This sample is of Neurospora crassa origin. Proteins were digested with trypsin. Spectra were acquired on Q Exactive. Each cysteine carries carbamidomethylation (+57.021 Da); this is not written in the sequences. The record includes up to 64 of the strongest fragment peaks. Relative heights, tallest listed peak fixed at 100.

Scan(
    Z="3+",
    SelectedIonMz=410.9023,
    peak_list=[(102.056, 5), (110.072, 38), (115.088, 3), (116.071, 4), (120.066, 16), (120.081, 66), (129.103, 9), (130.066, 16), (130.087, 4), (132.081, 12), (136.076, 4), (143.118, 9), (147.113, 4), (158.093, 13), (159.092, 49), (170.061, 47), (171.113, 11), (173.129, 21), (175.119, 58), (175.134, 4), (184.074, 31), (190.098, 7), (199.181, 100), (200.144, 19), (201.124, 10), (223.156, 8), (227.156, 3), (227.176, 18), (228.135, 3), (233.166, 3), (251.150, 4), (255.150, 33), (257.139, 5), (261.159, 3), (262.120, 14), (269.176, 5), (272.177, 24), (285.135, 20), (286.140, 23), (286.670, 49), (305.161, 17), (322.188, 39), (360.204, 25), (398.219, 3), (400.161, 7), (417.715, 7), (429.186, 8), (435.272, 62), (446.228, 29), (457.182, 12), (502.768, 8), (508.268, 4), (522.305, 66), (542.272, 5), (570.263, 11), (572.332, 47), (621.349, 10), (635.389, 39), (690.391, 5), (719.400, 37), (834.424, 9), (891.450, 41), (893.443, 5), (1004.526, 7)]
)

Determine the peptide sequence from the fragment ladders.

In neutral form, the 3+ precursor at m/z 410.9023 has a mass of 1229.685 Da.

y ions: C-terminus first, starting mass water plus a proton (19.018):
y1 175.119: +156.101 = R
y2 322.188: +147.069 = F
y3 435.272: +113.084 = L/I
y4 572.332: +137.060 = H
y5 719.400: +147.068 = F
y6 834.424: +115.024 = D
y7 891.450: +57.026 = G
y8 1004.526: +113.076 = L/I
Remainder from the last y ion to MH+: 226.17 = maybe L/I + L/I

These singly charged ions give only part of the sequence: [226.17]LGDFHLFR. L is written for L/I.

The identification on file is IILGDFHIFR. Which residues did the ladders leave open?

226.17 Da is II, whose residues add up to 226.168.
Calculated mass 1229.692 Da; observed 1229.685 Da.

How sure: secure
Marked peaks: 175.119 is y1 +R; 322.188 is y2 +F; 435.272 is y3 +I; 572.332 is y4 +H; 286.670 is y4++; 719.400 is y5 +F; 360.204 is y5++; 834.424 is y6 +D; 417.715 is y6++; 891.450 is y7 +G; 446.228 is y7++; 1004.526 is y8 +L; 502.768 is y8++; 227.176 is b2 +II; 158.093 is y1-NH3; 305.161 is y2-NH3; 199.181 is a2; 143.118 is int(LG-CO); 171.113 is int(LG); 223.156 is int(HI-CO); 233.166 is int(IF-CO); 251.150 is int(HI); 257.139 is int(FH-CO); 261.159 is int(IF); 285.135 is int(FH); 286.140 is int(LGD); 398.219 is int(FHI); 400.161 is int(DFH); 457.182 is int(GDFH); 110.072 is immonium H; 120.081 is immonium F